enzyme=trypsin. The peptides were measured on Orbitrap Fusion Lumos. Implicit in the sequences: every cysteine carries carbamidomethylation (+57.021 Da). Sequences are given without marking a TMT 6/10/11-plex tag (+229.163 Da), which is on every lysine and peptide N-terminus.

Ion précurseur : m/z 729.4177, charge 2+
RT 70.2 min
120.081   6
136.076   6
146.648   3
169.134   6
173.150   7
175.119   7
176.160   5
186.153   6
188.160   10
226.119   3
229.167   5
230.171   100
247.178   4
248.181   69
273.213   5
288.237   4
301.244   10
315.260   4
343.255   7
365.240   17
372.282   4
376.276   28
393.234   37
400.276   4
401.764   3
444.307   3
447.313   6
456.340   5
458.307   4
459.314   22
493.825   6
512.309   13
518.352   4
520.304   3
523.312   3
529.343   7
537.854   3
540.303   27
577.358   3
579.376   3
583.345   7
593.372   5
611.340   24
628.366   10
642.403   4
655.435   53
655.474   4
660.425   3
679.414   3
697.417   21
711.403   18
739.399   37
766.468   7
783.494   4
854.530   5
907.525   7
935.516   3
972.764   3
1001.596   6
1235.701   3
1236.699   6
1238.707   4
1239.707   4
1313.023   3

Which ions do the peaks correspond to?
376.28: y1 +K
523.31: y2 +M[Oxidation]
393.23: b1 +Y
540.30: b2 +F
611.34: b3 +A
739.40: b4 +Q
935.52: b6 +PV
459.31: y2-CH4SO
655.44: y4-CH4SO
783.49: y5-CH4SO
854.53: y6-CH4SO
1001.60: y7-CH4SO
365.24: a1
512.31: a2
583.35: a3
711.40: a4
907.53: a6
697.42: parent-CH4SO²⁺
120.08: immonium F
136.08: immonium Y
230.17: tag ion

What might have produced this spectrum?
{"YFAQPVM[Oxidation]K": "99%"}